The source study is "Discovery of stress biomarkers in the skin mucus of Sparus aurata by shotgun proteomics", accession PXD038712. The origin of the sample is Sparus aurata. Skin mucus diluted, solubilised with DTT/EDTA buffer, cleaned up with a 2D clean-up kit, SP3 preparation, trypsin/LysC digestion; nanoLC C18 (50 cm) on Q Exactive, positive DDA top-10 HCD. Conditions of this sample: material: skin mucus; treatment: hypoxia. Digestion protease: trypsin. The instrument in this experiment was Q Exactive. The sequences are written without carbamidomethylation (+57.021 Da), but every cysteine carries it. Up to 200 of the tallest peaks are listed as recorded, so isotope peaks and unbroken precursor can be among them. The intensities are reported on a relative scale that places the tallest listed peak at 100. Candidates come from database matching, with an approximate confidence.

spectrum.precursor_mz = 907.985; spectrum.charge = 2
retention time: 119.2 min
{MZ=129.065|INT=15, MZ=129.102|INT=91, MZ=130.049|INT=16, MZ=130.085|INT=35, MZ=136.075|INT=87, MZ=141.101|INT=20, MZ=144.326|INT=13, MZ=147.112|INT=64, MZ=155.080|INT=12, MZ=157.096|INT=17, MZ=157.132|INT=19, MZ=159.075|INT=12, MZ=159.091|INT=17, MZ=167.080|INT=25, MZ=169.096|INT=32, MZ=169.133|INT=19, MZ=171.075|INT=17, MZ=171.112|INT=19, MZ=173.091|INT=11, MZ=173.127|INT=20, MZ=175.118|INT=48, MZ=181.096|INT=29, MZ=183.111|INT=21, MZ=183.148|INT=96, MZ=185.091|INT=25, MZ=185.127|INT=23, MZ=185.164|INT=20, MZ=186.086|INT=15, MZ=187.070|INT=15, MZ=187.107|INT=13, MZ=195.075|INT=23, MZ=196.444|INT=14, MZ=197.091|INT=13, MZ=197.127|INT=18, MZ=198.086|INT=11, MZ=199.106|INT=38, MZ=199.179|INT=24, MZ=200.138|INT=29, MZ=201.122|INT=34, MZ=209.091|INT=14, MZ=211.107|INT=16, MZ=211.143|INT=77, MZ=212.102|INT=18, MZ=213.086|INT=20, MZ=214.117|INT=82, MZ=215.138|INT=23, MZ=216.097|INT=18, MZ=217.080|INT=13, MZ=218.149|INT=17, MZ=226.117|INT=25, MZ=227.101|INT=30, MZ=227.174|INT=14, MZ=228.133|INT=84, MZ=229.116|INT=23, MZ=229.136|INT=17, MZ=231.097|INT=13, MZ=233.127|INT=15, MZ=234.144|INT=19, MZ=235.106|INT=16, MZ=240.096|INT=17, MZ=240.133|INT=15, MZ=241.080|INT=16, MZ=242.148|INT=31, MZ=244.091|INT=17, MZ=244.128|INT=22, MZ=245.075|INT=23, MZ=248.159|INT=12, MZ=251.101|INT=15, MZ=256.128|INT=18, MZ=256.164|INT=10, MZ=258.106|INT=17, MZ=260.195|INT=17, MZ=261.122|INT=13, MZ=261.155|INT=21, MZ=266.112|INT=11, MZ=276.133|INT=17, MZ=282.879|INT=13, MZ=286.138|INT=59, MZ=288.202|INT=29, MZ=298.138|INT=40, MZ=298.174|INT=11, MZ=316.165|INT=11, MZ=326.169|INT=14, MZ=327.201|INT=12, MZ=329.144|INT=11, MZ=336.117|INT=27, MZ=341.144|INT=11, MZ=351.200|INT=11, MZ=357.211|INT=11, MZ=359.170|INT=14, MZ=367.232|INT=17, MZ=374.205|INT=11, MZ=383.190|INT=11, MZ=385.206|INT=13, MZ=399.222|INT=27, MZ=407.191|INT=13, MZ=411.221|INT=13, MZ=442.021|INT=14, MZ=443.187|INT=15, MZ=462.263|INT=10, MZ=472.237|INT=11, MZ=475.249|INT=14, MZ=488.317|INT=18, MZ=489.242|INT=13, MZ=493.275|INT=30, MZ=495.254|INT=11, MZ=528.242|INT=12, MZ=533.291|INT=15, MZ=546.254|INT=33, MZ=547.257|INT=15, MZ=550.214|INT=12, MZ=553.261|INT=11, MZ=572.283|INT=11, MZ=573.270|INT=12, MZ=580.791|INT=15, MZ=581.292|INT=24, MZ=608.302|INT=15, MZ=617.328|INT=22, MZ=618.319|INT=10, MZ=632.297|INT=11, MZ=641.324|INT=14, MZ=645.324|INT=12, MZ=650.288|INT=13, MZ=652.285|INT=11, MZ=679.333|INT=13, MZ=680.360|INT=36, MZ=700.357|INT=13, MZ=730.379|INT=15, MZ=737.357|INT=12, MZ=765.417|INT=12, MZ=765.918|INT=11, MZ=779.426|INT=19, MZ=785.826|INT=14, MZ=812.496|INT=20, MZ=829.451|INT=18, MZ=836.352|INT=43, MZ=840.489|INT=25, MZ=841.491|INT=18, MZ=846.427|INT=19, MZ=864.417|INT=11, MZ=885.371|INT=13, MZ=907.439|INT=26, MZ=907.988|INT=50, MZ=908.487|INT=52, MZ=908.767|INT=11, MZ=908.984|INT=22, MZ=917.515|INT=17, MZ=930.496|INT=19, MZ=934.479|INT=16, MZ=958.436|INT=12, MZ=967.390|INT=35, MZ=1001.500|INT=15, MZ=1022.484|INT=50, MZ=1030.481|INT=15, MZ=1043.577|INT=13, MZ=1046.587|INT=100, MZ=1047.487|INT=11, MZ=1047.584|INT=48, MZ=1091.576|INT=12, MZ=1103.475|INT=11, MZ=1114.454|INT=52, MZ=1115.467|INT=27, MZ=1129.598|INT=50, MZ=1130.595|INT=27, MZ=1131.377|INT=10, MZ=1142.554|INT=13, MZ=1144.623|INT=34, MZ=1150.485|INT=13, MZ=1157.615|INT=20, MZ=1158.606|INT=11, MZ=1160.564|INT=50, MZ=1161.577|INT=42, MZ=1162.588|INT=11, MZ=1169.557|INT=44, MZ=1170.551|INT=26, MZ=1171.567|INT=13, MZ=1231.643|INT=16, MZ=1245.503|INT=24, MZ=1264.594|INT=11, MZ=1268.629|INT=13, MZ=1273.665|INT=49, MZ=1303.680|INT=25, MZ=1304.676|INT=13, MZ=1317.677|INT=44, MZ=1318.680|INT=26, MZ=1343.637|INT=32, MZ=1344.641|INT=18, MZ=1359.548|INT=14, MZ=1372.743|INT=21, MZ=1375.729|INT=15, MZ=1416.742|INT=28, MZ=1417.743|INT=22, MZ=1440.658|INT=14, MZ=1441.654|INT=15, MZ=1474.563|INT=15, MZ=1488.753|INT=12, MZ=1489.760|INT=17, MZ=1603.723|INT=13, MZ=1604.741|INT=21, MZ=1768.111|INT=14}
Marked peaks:
  147.112 y1 +K
  234.144 y2 +S
  533.291 y5 +GEL
  680.360 y6 +F
  779.426 y7 +V
  1046.587 y10 +PGL
  1303.680 y12 +EQ
  1488.753 y14 +NA
  214.117 b2 +VN
  327.201 b3 +I
  641.324 b6 +NAE
  129.102 y1-18
  130.085 y1-17
  1157.615 y11-17
  197.091 b2-17
  495.254 b5-17
  1047.584 y10 M+1
  1304.676 y12 M+1
  1489.760 y14 M+1
Candidate peptides: {"VNINAEQPGLVFGELSK": "probable, 90%", "GDIIVSTPDKWDILSR": "unlikely, 5%"}
The evidence is split between these peptides.
Chemical formula: C81H131N21O26 | Matched intensity: 14% | Cleavages seen: 10 of 16 | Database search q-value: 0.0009 | From protein: HMG box domain containing 4a (HMGXB4, A0A671YMB7) | Protein's organism: Sparus aurata | Observed mass: 1813.955 Da